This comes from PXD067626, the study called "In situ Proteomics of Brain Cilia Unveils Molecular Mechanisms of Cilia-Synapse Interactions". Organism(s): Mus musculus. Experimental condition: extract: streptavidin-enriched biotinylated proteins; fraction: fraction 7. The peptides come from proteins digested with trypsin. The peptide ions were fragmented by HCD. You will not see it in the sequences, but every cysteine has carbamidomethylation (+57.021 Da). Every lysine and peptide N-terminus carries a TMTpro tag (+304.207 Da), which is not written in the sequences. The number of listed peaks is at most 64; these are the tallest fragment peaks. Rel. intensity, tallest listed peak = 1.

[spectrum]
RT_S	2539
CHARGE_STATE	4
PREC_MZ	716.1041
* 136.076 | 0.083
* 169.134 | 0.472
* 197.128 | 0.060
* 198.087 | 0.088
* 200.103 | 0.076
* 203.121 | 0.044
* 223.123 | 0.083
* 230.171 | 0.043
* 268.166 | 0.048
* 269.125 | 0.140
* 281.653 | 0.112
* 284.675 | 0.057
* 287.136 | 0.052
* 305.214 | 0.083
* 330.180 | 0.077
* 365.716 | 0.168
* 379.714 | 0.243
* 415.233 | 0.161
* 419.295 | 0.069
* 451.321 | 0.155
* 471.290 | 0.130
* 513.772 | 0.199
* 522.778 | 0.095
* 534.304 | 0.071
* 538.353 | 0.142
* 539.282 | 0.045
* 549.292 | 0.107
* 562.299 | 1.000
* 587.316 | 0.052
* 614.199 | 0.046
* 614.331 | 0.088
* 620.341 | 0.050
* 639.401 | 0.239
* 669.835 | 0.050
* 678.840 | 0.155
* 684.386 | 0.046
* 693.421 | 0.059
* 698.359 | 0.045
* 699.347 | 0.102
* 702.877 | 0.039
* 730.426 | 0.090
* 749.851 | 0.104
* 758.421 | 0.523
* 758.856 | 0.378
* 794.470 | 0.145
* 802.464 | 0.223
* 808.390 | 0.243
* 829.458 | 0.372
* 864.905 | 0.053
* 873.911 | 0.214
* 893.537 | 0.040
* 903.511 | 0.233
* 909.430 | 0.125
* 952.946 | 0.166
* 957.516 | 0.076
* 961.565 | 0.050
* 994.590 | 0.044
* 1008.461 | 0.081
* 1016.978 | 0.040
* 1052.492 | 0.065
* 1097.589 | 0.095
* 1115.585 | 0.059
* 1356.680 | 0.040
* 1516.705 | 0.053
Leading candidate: PCPVAQSAMVCGSDGHTYTSK
Chance of being right: 99%
Elemental formula: C108[13C]14H195N29[15N]4O39S3; Theoretical neutral mass: 2860.3803 Da; Bond coverage: 15 of 20; Source protein: Testican-1 (Spock1, Q62288); Position in protein: 141-161; Organism: Mus musculus; Observed mass: 2860.387 Da
Fragment annotation:
  136.076 Y immonium
  169.134 PV-CO internal
  197.128 PV internal
  200.103 AQ internal
  268.166 PVA internal
  269.125 AQS-H2O internal
  287.136 AQS internal
  305.214 tag ion
  451.321 y_1
  534.304 a_2
  538.353 y_2
  562.299 b_2
  639.401 y_3
  669.835 y_10-H2O²⁺
  678.840 y_10²⁺
  730.426 a_4
  749.851 y_11-H2O²⁺
  758.421 b_4
  758.856 y_11²⁺
  802.464 y_4
  808.390 y_12²⁺
  829.458 b_5
  864.905 y_13-H2O²⁺
  873.911 y_13²⁺
  903.511 y_5
  909.430 y_14²⁺
  952.946 y_15²⁺
  957.516 b_6
  1008.461 y_16-NH3²⁺
  1016.978 y_16²⁺
  1052.492 y_17²⁺
  1097.589 y_7
  1115.585 b_8
  1356.680 y_10
  1516.705 y_11